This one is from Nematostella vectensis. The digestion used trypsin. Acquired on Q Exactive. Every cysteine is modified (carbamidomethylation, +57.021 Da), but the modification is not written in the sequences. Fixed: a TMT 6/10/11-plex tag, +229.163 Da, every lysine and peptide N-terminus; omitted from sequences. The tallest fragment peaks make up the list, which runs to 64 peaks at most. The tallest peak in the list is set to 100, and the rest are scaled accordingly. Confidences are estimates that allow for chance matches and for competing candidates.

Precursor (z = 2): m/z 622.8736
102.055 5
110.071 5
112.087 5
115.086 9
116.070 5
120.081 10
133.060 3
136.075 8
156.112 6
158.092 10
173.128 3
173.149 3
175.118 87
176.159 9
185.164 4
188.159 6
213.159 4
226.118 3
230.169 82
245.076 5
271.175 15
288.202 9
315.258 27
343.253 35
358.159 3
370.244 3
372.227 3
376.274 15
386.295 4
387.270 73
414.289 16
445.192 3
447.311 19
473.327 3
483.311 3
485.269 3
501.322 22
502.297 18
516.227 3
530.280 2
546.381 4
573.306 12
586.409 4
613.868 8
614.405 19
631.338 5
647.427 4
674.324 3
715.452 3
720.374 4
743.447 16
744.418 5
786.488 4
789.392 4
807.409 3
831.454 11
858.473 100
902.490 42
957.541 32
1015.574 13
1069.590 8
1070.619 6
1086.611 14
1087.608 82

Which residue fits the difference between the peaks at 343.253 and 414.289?
With a residue mass of 71.037, alanine (A) matches the gap of 71.036.

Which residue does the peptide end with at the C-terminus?
R = arginine.

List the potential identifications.
IASLEDVIR - 0.99

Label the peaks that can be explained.
y1 +R = 175.12; y2 +I = 288.20; y3 +V = 387.27; y4 +D = 502.30; y5 +E = 631.34; y6 +L = 744.42; y7 +S = 831.45; y8 +A = 902.49; b1 +I = 343.25; b2 +A = 414.29; b3 +S = 501.32; b4 +L = 614.41; b5 +E = 743.45; b6 +D = 858.47; b7 +V = 957.54; b8 +I = 1070.62; y1-NH3 = 158.09; y2-NH3 = 271.18; y3-NH3 = 370.24; y4-NH3 = 485.27; b3-H2O = 483.31; a1 = 315.26; a2 = 386.30; a3 = 473.33; a4 = 586.41; a5 = 715.45; precursor-H2O 2+ = 613.87; int. VI-CO = 185.16; int. VI = 213.16; int. ED = 245.08; int. LED = 358.16; int. SLED = 445.19; imm. E = 102.06; imm. R-NH3 = 112.09; whole tag = 230.17

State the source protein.
Eukaryotic translation initiation factor 3 subunit A (v1g190699, A7SK48), residues 84 to 92.